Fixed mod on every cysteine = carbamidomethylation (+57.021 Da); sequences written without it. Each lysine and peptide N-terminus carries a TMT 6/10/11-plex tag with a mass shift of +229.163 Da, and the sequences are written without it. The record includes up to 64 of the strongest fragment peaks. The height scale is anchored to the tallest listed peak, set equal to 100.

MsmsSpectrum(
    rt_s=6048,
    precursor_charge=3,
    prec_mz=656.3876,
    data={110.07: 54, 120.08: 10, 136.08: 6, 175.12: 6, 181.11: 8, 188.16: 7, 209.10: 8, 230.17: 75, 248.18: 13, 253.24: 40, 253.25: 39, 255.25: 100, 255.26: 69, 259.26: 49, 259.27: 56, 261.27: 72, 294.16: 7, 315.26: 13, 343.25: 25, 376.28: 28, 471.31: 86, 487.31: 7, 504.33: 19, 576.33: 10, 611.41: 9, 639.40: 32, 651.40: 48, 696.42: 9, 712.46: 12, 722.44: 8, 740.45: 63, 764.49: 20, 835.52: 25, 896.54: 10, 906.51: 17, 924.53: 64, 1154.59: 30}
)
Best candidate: IQPATPSHAALFQK, probability 0.99
Explained intensity: 49%
Backbone bonds with an ion: 10 of 13
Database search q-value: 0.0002
Protein match: GH18 domain-containing protein (MGAL_10B070135, A0A8B6HD15)
Location: 82-95
Protein's organism: Mytilus galloprovincialis
Order not shown by the fragments: P3-A4, P6-S7, H8-A9
Matched peaks: 120.08 is imm(F), 181.11 is internal-HA-CO, 209.10 is internal-HA, 230.17 is tag ion, 315.26 is a1+, 343.25 is b1+, 376.28 is y1+, 471.31 is b2+, 487.31 is y2-NH3+, 504.33 is y2+, 611.41 is a4+, 639.40 is b4+, 651.40 is y3+, 712.46 is a5+, 722.44 is b5-H2O+, 740.45 is b5+, 764.49 is y4+, 835.52 is y5+, 896.54 is a7+, 924.53 is b7+

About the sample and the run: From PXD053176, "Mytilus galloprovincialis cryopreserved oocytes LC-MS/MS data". Organism: Mytilus galloprovincialis. Recorded for this sample: material: oocytes; multiplexed conditions: seawater control, DMSO 1.5 M, ethylene glycol 1.5 M, each cryoprotectant with flash freezing or monitored slow freezing; fraction: 7. The digesting enzyme was trypsin. Analysis was carried out on LTQ Orbitrap Elite.